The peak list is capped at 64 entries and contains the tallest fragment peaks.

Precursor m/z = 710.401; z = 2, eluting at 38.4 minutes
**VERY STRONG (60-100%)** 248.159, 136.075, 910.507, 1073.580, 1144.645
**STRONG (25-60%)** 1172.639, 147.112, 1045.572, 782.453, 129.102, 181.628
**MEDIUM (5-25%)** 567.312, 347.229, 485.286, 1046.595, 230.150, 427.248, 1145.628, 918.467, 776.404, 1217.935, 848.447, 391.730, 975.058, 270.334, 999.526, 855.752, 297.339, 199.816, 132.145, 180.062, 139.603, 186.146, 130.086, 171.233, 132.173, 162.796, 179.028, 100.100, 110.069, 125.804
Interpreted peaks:
147.11 → y1 +K
248.16 → y2 +T
347.23 → y3 +V
567.31 → y5 +GY
782.45 → b8
391.73 → b8^2
427.25 → b9^2 +A
910.51 → b10 +G
1073.58 → b11 +Y
1172.64 → b12 +V
129.10 → y1-H2O
130.09 → y1-NH3
230.15 → y2-H2O
1045.57 → a11
1144.65 → a12
136.08 → imm(Y)
Best match: RVALVGDAAGYVTK
Confidence in the match: fairly high
Modified residues: none
Monoisotopic mass: 1418.7882 Da
Bonds covered: 6 of 13
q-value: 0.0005
Precursor neutral mass: 1418.787 Da
Stretches of unproven order: R1-A8

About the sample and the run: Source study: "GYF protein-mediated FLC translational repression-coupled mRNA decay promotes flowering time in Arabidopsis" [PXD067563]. The sample comes from Arabidopsis thaliana. Conditions of this sample: material: seedlings; time: 1 week old; genotype: wild type; treatment: GFP-Trap pull-down; extract: GFP-Trap immunoprecipitate, on-bead digest. Digestion: trypsin. Instrument = Orbitrap Eclipse; fragmentation = HCD.